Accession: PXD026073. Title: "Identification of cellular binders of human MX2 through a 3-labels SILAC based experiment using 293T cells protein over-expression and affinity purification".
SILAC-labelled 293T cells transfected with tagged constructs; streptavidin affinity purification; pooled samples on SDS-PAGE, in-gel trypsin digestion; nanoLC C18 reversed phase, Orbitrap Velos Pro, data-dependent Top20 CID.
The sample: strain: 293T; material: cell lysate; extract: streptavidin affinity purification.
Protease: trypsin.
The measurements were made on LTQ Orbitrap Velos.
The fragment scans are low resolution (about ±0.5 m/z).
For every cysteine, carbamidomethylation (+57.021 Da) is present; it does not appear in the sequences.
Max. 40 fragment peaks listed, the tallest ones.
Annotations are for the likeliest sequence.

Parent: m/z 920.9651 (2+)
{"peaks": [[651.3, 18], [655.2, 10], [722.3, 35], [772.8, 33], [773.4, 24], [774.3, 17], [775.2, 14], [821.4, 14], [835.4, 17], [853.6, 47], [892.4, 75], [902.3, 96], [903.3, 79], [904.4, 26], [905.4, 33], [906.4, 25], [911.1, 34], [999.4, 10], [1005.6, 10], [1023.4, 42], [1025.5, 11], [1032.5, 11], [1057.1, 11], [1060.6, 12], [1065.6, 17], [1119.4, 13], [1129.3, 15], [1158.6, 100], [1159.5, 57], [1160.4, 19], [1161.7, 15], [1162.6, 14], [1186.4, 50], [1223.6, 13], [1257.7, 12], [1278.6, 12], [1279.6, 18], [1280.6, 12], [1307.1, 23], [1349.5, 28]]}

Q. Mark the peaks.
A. 651.3 -> y5; 655.2 -> b5; 722.3 -> y6; 835.4 -> y7; 892.4 -> y8; 1023.4 -> y9; 1119.4 -> b9; 1186.4 -> y10; 1349.5 -> y11

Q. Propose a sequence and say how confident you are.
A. YSLQYYMGLAEELVR[Label:13C(6)]
Conf.: 99%

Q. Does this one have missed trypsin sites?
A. No missed sites.

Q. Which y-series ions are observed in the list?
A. y5, y6, y7, y8, y9, y10 and y11.

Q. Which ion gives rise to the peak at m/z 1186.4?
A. The ion at m/z 1186.4 is y10, corresponding to the last 10 residues (YMGLAEELVR), charge 1+.

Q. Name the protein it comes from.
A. Pyruvate carboxylase, mitochondrial (PC, P11498), residues 718 to 732.